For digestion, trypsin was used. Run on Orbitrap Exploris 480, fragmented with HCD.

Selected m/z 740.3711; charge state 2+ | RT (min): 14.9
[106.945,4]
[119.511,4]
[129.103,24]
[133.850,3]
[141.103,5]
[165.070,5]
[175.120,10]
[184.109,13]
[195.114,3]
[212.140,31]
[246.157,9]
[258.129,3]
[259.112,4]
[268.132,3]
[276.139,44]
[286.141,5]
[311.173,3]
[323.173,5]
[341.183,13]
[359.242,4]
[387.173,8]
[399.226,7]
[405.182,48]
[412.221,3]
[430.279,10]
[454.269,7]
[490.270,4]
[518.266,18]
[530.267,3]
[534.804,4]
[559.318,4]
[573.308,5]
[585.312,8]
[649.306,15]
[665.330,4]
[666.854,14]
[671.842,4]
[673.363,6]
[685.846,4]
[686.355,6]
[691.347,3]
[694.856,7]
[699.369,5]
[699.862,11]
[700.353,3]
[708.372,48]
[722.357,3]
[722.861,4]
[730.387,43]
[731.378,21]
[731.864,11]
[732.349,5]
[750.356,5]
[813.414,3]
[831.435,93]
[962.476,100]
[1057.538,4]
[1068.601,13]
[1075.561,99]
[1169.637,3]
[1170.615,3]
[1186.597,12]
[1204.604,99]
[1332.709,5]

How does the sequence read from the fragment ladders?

Precursor (2+) at m/z 740.3711: neutral mass 1478.728 Da.

y-ion series, C-terminus onward, starting at 19.018 (water plus a proton):
y1 175.120: +156.102 = R
y2 246.157: +71.037 = A
y3 359.242: +113.085 = L/I
y4 430.279: +71.037 = A
y5 559.318: +129.039 = E
y6 673.363: +114.045 = N
y7 730.387: +57.024 = G
y8 831.435: +101.048 = T
y9 962.476: +131.041 = M
y10 1075.561: +113.085 = L/I
y11 1204.604: +129.043 = E
y12 1332.709: +128.105 = K
Interval from the last y ion to the full peptide (MH+): 147.03 = M(+15.99)

b series, N-terminal residue first, counted from a proton (1.007):
b2 276.139: +275.132 = tentatively F + Q, or K + M(+15.99), order unknown
b3 405.182: +129.043 = E
b4 518.266: +113.084 = L/I
b5 649.306: +131.040 = M
b6 750.356: +101.050 = T

The assignment is M[Oxidation]KELMTGNEAIAR, and calculation gives its mass as 1478.722 Da. The mass differences alone cannot distinguish L from I.

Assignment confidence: 99%
Peak annotations: y1 (175.120); y2 (246.157); y3 (359.242); y4 (430.279); y5 (559.318); y6 (673.363); y7 (730.387); y8 (831.435); y9 (962.476); y10 (1075.561); y11 (1204.604); y12 (1332.709); y12++ (666.854); b2 (276.139); b3 (405.182); b4 (518.266); b5 (649.306); b6 (750.356); y11-H2O (1186.597); b2-CH4SO (212.140); b2-H2O (258.129); b2-NH3 (259.112); b3-CH4SO (341.183); b3-H2O (387.173); b4-CH4SO (454.269); b5-CH4SO (585.312); b6-CH4SO (686.355); b6-H2O (732.349); a4 (490.270); a6 (722.357); precursor-CH4SO++ (708.372); precursor-NH3++ (731.864)